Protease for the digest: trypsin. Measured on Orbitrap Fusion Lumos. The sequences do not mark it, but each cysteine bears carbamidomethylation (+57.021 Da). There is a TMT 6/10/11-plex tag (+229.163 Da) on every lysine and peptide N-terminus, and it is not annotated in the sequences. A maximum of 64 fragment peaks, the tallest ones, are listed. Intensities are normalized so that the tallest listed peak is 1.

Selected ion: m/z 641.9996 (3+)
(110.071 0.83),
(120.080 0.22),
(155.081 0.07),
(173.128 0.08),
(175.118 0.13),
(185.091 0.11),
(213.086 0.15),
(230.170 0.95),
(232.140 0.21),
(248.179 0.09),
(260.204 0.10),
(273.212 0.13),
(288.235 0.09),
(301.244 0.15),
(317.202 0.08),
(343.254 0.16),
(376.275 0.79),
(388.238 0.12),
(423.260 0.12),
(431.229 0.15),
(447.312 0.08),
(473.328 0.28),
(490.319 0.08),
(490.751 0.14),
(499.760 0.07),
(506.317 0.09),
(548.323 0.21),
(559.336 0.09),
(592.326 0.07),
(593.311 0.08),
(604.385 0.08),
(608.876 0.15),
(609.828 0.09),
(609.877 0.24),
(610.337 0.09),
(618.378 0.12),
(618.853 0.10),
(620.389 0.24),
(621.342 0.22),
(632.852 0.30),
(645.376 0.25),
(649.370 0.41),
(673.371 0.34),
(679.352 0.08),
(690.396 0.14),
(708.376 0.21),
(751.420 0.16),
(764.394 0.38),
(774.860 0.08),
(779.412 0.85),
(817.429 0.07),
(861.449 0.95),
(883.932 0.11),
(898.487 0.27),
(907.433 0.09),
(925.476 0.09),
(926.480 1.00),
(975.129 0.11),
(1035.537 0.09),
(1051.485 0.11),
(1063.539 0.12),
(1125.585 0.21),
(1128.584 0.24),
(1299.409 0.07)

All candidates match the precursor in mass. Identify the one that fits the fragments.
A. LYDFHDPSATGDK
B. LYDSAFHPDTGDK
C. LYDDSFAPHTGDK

B, sequence LYDSAFHPDTGDK.

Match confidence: 99%
Peak labels:
m/z 376.275: y(1)
m/z 548.323: y(3)
m/z 649.370: y(4)
m/z 764.394: y(5)
m/z 861.449: y(6)
m/z 431.229: y(6)²⁺
m/z 499.760: y(7)²⁺
m/z 343.254: b(1)
m/z 506.317: b(2)
m/z 621.342: b(3)
m/z 708.376: b(4)
m/z 779.412: b(5)
m/z 926.480: b(6)
m/z 1063.539: b(7)
m/z 774.860: b(12)²⁺
m/z 490.751: y(7)-H2O²⁺
m/z 751.420: a(5)
m/z 898.487: a(6)
m/z 1035.537: a(7)
m/z 185.091: int PD-CO
m/z 213.086: int PD
m/z 110.071: H immonium
m/z 120.080: F immonium
m/z 230.170: whole tag